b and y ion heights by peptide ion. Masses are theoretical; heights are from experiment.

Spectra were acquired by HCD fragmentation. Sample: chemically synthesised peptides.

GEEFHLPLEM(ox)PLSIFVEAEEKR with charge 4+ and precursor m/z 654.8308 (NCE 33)
(175.119 22) y1
(187.071 17) b2
(303.214 12) y2
(316.672 7) y5²⁺
(430.727 6) y7²⁺
(432.257 6) y3
(473.261 27) y12³⁺
(504.261 19) y8²⁺
(526.756 5) b9²⁺
(560.803 9) y9²⁺
(561.299 17) y4
(600.241 13) b5
(604.320 37) y10²⁺
(632.336 30) y5
(660.862 12) y11²⁺
(709.388 100) y12²⁺
(713.325 42) b6
(761.379 48) y6
(782.906 15) y13²⁺
(810.378 6) b7
(847.427 11) y14²⁺
(860.447 36) y7
(923.462 22) b8
(952.495 7) y16²⁺
(1007.516 44) y8
(1052.505 27) b9
(1120.600 9) y9
(1199.540 10) b10
(1207.632 27) y10

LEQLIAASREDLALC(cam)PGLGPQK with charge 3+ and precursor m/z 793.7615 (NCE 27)
(147.113 10) y1
(243.134 27) b2
(348.706 9) y7²⁺
(371.193 37) b3
(429.246 14) y4
(484.277 25) b4
(485.263 7) y9²⁺
(542.330 10) y5
(597.361 13) b5
(613.822 19) b11²⁺
(668.398 8) b6
(670.364 18) b12²⁺
(696.404 59) y7
(705.883 11) b13²⁺
(820.925 12) y15²⁺
(856.435 80) y8
(856.443 80) y16²⁺
(891.962 100) y17²⁺
(948.504 66) y18²⁺
(969.519 18) y9
(1005.046 36) y19²⁺
(1040.556 13) y10
(1069.075 28) y20²⁺
(1133.597 10) y21²⁺
(1226.638 12) b11

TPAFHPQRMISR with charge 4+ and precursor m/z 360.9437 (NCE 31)
(175.119 17) y1
(199.108 2) b2
(262.151 3) y2
(270.145 1) b3
(296.501 13) y7³⁺
(331.692 2) y5²⁺
(342.187 11) y8³⁺
(375.235 3) y3
(391.210 2) y9³⁺
(395.721 12) y6²⁺
(414.889 6) y10³⁺
(444.248 100) y7²⁺
(447.240 5) y11³⁺
(506.276 3) y4
(512.777 30) y8²⁺
(586.311 24) y9²⁺
(621.830 33) y10²⁺
(887.488 3) y7

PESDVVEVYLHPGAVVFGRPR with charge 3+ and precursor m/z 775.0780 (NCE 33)
(175.119 9) y1
(227.103 78) b2
(272.172 9) y2
(314.135 25) b3
(429.162 71) b4
(479.783 2) y9²⁺
(485.294 5) y4
(528.230 32) b5
(528.309 40) y10²⁺
(596.839 24) y11²⁺
(627.298 12) b6
(632.363 8) y5
(653.381 19) y12²⁺
(731.431 4) y6
(734.912 47) y13²⁺
(756.341 10) b7
(784.446 39) y14²⁺
(848.968 74) y15²⁺
(855.409 7) b8
(898.502 96) y16²⁺
(948.036 38) y17²⁺
(958.558 7) y9
(1005.550 17) y18²⁺
(1018.473 5) b9
(1049.066 100) y19²⁺
(1055.611 46) y10
(1113.587 41) y20²⁺
(1192.670 6) y11

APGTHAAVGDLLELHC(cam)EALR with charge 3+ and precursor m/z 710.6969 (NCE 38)
(169.097 12) b2
(175.119 40) y1
(226.119 3) b3
(268.135 2) b6²⁺
(288.203 3) y2
(359.240 20) y3
(393.190 52) y6²⁺
(439.212 11) b10²⁺
(449.732 11) y7²⁺
(464.225 18) b5
(488.283 22) y4
(495.754 4) b11²⁺
(535.262 24) b6
(570.795 4) y9²⁺
(606.299 18) b7
(627.337 8) y10²⁺
(648.313 100) y5
(705.368 12) b8
(785.372 91) y6
(798.414 3) y14²⁺
(833.933 2) y15²⁺
(877.416 43) b10
(898.456 49) y7
(990.500 29) b11
(1027.499 48) y8
(1103.584 7) b12
(1140.583 21) y9
(1232.627 6) b13
(1253.667 4) y10
(1425.715 8) y12

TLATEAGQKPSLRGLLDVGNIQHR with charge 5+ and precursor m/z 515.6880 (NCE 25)
(156.593 2) y2²⁺
(175.119 6) y1
(215.139 100) b2
(220.622 2) y3²⁺
(277.164 8) y4²⁺
(286.176 9) b3
(312.178 13) y2
(334.185 8) y5²⁺
(362.696 14) y6²⁺
(387.224 2) b4
(412.230 45) y7²⁺
(440.236 36) y3
(516.266 43) b5
(526.286 1) y9²⁺
(553.320 12) y4
(558.985 14) y15³⁺
(582.828 5) y10²⁺
(584.660 2) b17³⁺
(601.683 6) y16³⁺
(611.339 2) y11²⁺
(636.690 2) b19³⁺
(644.369 2) y17³⁺
(663.376 20) y18³⁺
(667.363 8) y5
(687.055 24) y19³⁺
(724.385 12) y6
(730.070 28) y20³⁺
(763.752 5) y21³⁺
(787.431 1) y22³⁺
(837.974 5) y15²⁺
(876.486 2) b17²⁺
(954.531 2) b19²⁺

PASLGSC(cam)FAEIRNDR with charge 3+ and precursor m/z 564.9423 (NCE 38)
(169.097 58) b2
(175.119 68) y1
(256.129 41) b3
(290.146 2) y2
(337.191 22) y5²⁺
(404.189 11) y3
(437.230 4) y7²⁺
(510.765 7) y8²⁺
(590.780 12) y9²⁺
(634.296 17) y10²⁺
(662.807 79) y11²⁺
(673.374 8) y5
(719.349 35) y12²⁺
(762.865 100) y13²⁺
(798.383 91) y14²⁺

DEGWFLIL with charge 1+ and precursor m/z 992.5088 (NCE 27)
(245.186 14) y2
(302.098 21) b3
(488.178 34) b4
(635.246 54) b5
(748.330 100) b6
(861.414 62) b7

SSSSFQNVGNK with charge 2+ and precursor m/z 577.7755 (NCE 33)
(147.113 41) y1
(175.071 59) b2
(261.156 24) y2
(318.177 67) y3
(403.711 29) y7²⁺
(417.246 15) y4
(490.743 20) y9²⁺
(531.289 44) y5
(659.347 69) y6
(806.416 68) y7
(893.448 72) y8
(980.480 100) y9

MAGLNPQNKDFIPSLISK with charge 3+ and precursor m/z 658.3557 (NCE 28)
(147.113 6) y1
(203.085 32) b2
(234.145 20) y2
(260.106 24) b3
(322.703 17) y6²⁺
(347.229 9) y3
(373.190 6) b4
(379.245 2) y7²⁺
(460.313 4) y4
(487.233 9) b5
(535.258 10) b10²⁺
(547.345 6) y5
(584.286 2) b6
(608.793 4) b11²⁺
(631.361 3) y11²⁺
(644.398 100) y6
(665.335 2) b12²⁺
(695.390 2) y12²⁺
(712.345 3) b7
(743.917 57) y13²⁺
(757.482 11) y7
(800.938 32) y14²⁺
(826.388 3) b8
(857.480 7) y15²⁺
(885.991 71) y16²⁺
(904.550 6) y8
(913.977 4) b17²⁺
(921.510 57) y17²⁺
(1019.577 9) y9
(1069.510 4) b10
(1147.672 4) y10
(1216.578 9) b11
(1261.715 5) y11
(1329.662 3) b12
(1486.826 3) y13

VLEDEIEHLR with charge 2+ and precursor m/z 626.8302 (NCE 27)
(175.119 11) y1
(213.160 63) b2
(288.203 10) y2
(334.198 1) y5²⁺
(342.202 9) b3
(398.719 2) y6²⁺
(425.262 19) y3
(456.233 10) y7²⁺
(457.229 9) b4
(520.754 64) y8²⁺
(554.305 31) y4
(577.296 84) y9²⁺
(586.272 10) b5
(667.389 23) y5
(699.356 3) b6
(796.431 18) y6
(828.399 2) b7
(911.458 44) y7
(965.457 5) b8
(1040.501 100) y8
(1078.542 4) b9
(1153.585 9) y9

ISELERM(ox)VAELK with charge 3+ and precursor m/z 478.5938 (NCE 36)
(147.113 100) y1
(201.123 19) b2
(260.197 94) y2
(330.166 6) b3
(389.239 5) y3
(460.277 15) y4
(496.266 3) y8²⁺
(552.808 10) y9²⁺
(617.329 6) y10²⁺
(660.845 36) y11²⁺
(706.380 4) y6
(1174.577 9) b10

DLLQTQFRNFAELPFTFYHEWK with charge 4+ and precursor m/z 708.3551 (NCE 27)
(147.113 4) y1
(229.118 96) b2
(300.150 3) y4²⁺
(333.192 13) y2
(342.202 23) b3
(462.235 6) y3
(505.740 5) y7²⁺
(599.294 9) y4
(627.801 100) y9²⁺
(632.328 6) b10²⁺
(667.846 4) b11²⁺
(684.343 18) y10²⁺
(711.351 10) y16³⁺
(732.367 4) b12²⁺
(748.864 5) y11²⁺
(754.037 8) y17³⁺
(762.357 9) y5
(784.383 8) y12²⁺
(787.720 48) y18³⁺
(830.406 36) y19³⁺
(868.101 40) y20³⁺
(909.425 15) y6
(1010.473 16) y7
(1157.542 12) y8
(1254.594 62) y9